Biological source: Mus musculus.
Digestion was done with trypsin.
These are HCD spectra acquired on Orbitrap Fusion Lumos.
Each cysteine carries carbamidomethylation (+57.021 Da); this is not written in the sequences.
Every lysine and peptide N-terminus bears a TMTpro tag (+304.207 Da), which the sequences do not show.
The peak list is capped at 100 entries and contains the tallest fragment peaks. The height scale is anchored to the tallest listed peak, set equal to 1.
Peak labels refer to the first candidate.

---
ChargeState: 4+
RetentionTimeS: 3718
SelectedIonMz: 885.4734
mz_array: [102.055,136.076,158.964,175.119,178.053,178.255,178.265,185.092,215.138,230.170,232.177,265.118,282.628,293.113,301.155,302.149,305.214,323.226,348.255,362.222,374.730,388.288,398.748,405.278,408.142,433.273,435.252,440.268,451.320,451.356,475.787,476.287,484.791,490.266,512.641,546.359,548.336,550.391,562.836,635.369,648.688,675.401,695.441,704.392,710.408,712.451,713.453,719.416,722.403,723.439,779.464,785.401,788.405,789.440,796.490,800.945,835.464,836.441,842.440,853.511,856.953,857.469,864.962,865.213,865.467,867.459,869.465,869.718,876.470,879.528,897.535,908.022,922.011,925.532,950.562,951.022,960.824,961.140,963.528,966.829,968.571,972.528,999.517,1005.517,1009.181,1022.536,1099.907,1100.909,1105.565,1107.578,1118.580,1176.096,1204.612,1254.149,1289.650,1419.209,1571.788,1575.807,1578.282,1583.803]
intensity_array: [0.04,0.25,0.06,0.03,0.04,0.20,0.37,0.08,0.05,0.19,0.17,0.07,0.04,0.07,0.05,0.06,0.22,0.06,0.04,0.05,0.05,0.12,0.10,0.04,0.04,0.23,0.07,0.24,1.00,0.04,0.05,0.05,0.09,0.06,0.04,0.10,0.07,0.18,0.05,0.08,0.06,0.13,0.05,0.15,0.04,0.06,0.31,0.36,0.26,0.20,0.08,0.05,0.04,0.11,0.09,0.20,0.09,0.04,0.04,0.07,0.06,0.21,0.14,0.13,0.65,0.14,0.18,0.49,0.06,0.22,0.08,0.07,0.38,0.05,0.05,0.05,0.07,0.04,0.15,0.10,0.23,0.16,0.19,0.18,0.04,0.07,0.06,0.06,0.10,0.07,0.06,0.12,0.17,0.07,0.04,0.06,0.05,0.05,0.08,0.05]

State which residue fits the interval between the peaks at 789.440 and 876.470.
The gap is 87.030, which matches serine (S), residue mass 87.032.

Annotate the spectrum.
- y1 +K, 451.320
- y2 +V, 550.391
- y3 +Y, 713.453
- b1 +Q, 433.273
- b2 +L, 546.359
- b3 +E, 675.401
- b4 +N, 789.440
- b5 +S, 876.470
- b6 +E, 1005.517
- b7++ +K, 719.416
- b8++ +Y, 800.945
- b9++ +E, 865.467
- b10++ +I, 922.011
- b11++ +T, 972.528
- b13++ +YE, 1118.580
- b14++ +D, 1176.096
- b15++ +G, 1204.612
- b16++ +V, 1254.149
- b17++ +A, 1289.650
- y3-H2O, 695.441
- y4-CH4SO, 796.490
- y5-CH4SO, 897.535
- y6-CH4SO, 968.571
- b7-H2O++, 710.408
- b9-NH3++, 856.953
- b11-H2O++, 963.528
- a1, 405.278
- p-CH4SO++++, 869.465
- IT internal, 215.138
- TY internal, 265.118
- YE internal, 293.113
- YED internal, 408.142
- imm E, 102.055
- imm Y, 136.076
- tag ion, 305.214
- p-CH4SO++++ M+1, 869.718

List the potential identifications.
1. QLENSEKYEITYEDGVATM[Oxidation]YVK [fairly confident]

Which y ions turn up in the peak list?
y1, y2 and y3.

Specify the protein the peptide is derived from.
Titin (Ttn, A2ASS6), residues 33397 to 33418.